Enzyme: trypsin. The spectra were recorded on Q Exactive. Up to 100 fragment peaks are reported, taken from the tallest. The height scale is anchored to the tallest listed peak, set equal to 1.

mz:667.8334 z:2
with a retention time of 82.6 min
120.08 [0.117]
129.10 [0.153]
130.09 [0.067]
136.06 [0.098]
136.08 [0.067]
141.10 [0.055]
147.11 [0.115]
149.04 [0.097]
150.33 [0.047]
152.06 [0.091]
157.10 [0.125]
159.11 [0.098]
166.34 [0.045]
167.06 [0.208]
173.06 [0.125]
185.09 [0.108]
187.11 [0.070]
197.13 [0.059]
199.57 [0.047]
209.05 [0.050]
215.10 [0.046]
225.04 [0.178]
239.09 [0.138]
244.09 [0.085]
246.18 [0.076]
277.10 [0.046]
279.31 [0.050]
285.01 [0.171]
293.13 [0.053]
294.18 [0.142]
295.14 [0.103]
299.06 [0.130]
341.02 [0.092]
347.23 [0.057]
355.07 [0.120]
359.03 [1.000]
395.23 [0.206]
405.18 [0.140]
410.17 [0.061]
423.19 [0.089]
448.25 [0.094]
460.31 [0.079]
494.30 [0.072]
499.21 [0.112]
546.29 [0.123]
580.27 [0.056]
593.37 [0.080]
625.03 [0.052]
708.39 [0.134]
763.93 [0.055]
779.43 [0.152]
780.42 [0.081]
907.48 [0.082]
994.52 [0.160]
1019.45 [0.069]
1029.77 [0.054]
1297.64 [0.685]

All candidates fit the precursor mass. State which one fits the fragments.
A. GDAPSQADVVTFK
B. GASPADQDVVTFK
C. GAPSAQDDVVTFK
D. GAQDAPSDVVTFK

Candidate A.

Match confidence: near certain
Assignments: 395.23 y3 | 994.52 y9 | 129.10 y1-H2O | 779.43 y7 | 294.18 y2 | 708.39 y6 | 173.06 b2 | 546.29 y10++ | 120.08 Imm-F | 147.11 y1 | 499.21 int PSQAD | 244.09 b3 | 907.48 y8 | 593.37 y5 | 494.30 y4 | 130.09 y1-NH3 | 410.17 b5-H2O